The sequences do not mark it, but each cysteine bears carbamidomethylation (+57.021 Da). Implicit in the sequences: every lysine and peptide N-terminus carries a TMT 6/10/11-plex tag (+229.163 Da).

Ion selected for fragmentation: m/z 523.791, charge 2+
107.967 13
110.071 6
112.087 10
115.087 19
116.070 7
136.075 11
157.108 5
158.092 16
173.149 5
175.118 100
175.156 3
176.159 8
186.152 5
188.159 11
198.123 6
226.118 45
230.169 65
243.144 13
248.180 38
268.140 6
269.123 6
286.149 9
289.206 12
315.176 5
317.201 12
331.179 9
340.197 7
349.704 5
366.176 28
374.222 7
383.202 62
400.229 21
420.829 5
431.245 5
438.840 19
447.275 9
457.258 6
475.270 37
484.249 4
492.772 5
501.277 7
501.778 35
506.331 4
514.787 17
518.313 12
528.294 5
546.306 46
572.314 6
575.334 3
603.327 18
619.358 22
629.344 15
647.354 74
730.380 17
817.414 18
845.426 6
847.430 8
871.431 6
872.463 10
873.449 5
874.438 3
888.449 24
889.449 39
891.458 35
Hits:
* SGTATPQR (confidence 99%)
Formula: C40[13C]4H76N13[15N]O15
Share of listed intensity explained: 60%
Backbone bonds with an ion: 6 of 7
From protein: 5'-AMP-activated protein kinase catalytic subunit alpha-1 (Prkaa1, Q5EG47)
Protein positions: 486-493
Protein's organism: Mus musculus
Fragment assignments:
107.967 13 n/a
110.071 6 n/a
112.087 10 immonium R-NH3
115.087 19 n/a
116.070 7 n/a
136.075 11 n/a
157.108 5 y1-H2O
158.092 16 y1-NH3
173.149 5 n/a
175.118 100 y1
175.156 3 n/a
176.159 8 n/a
186.152 5 n/a
188.159 11 n/a
198.123 6 int. PQ-CO
226.118 45 int. PQ
230.169 65 intact tag
243.144 13 n/a
248.180 38 n/a
268.140 6 n/a
269.123 6 n/a
286.149 9 y2-NH3
289.206 12 a1
315.176 5 n/a
317.201 12 b1
331.179 9 n/a
340.197 7 n/a
349.704 5 n/a
366.176 28 n/a
374.222 7 b2
383.202 62 y3-NH3
400.229 21 y3
420.829 5 n/a
431.245 5 n/a
438.840 19 n/a
447.275 9 a3
457.258 6 b3-H2O
475.270 37 b3
484.249 4 y4-NH3
492.772 5 n/a
501.277 7 y4
501.778 35 n/a
506.331 4 n/a
514.787 17 precursor-H2O++
518.313 12 a4
528.294 5 b4-H2O
546.306 46 b4
572.314 6 y5
575.334 3 n/a
603.327 18 n/a
619.358 22 a5
629.344 15 b5-H2O
647.354 74 b5
730.380 17 y7
817.414 18 n/a
845.426 6 n/a
847.430 8 n/a
871.431 6 n/a
872.463 10 b7
873.449 5 n/a
874.438 3 n/a
888.449 24 n/a
889.449 39 n/a
891.458 35 n/a

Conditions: The specimen is from Mus musculus. Protease: trypsin. Spectra were acquired by HCD fragmentation; the instrument was Q Exactive Plus.